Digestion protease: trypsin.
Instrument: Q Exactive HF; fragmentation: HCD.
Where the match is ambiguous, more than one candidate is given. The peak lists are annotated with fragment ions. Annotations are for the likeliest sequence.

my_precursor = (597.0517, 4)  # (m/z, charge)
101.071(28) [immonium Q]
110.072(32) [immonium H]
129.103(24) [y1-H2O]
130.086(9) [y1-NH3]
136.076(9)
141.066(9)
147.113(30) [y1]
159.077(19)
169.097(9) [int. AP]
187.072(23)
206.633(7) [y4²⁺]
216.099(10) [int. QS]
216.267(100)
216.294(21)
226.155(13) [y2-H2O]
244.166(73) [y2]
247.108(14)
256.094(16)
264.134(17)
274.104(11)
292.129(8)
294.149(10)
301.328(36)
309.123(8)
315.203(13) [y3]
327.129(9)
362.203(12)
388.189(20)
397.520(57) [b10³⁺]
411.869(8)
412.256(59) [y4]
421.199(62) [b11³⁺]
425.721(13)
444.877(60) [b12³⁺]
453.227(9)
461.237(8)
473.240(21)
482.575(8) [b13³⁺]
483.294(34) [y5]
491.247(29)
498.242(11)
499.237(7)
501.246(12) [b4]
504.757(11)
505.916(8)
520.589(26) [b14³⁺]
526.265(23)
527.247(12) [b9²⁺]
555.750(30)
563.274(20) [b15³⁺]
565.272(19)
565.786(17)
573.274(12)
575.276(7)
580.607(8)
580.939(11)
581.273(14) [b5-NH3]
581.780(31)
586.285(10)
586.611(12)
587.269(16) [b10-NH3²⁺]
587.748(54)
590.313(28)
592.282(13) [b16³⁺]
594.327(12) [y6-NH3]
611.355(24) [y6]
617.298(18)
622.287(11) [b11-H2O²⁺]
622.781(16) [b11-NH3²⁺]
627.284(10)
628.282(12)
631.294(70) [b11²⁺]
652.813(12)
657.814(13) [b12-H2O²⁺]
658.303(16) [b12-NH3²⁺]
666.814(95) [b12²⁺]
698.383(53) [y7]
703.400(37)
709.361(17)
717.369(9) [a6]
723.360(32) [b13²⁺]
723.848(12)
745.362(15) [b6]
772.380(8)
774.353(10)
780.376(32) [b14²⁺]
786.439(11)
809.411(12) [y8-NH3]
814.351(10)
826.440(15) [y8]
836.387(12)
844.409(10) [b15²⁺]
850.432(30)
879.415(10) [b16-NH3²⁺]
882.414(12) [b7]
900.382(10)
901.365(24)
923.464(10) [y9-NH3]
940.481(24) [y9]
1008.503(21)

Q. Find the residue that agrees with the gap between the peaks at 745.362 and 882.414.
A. The separation is 137.052, consistent with histidine (H) at residue mass 137.059.

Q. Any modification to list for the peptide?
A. None.

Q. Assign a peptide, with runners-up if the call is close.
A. ERQSPFHGNHAAINQSQAPAPK - almost certain

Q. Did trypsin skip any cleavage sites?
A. 1 (after R2).

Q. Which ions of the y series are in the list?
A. y1, y2, y3, y4, y5, y6, y7, y8 and y9.

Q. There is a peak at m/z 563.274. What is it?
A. At m/z 563.274: b15³⁺, corresponding to the first 15 residues (ERQSPFHGNHAAINQ), charge 3+.

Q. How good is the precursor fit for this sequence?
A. By calculation the m/z is 597.0506, which means an error of +1.8 ppm.